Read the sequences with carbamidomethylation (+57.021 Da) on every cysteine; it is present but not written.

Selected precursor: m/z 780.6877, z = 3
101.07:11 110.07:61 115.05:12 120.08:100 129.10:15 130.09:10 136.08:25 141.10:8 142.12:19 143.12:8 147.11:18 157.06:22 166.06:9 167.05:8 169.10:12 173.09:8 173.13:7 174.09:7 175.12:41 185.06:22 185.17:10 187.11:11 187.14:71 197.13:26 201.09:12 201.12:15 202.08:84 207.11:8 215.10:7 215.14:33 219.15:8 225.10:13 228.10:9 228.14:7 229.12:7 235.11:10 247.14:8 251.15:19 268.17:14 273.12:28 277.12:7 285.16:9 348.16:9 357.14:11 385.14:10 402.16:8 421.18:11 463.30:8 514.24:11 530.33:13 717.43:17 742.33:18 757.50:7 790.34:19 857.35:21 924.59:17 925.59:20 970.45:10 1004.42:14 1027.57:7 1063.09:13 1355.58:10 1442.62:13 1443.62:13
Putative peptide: SNAEFVIHSGFFFDNNSHDR, 0.99
Modifications: none; Formula: C104H142N30O33; Precursor error: +2.4 ppm; Bond coverage: 11 of 19; Measured neutral mass: 2339.041 Da; Residues the ladder does not order: S1-N2, F5-I7, G10-F12, S17-D19
Identified fragments: immonium H (110.07); immonium F (120.08); int AE-CO (173.09); a2 (174.09); y1 (175.12); b2-NH3 (185.06); int AE (201.09); b2 (202.08); int FV-CO (219.15); int HS (225.10); int FV (247.14); int IH (251.15); b3 (273.12); int EF (277.12); int AEF (348.16); b4-NH3 (385.14); b4 (402.16); y4 (514.24); y6 (742.33); y13^2+ (790.34); y7 (857.35); y8 (1004.42); y11 (1355.58); y12 (1442.62); y12 isotope (1443.62)

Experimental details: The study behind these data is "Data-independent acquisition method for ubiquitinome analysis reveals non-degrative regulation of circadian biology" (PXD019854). Sample source (organism): Homo sapiens. Recorded for this sample: strain: U2OS; material: cells; treatment: MG132 (proteasome inhibitor); dose: 10 µM; time: 4 h; medium: DMEM with 10% fetal bovine serum; extract: diGly (K-ε-GG) antibody enrichment; fraction: pool P2. Proteins were subjected to digestion with trypsin. Instrument = Q Exactive; fragmentation = HCD.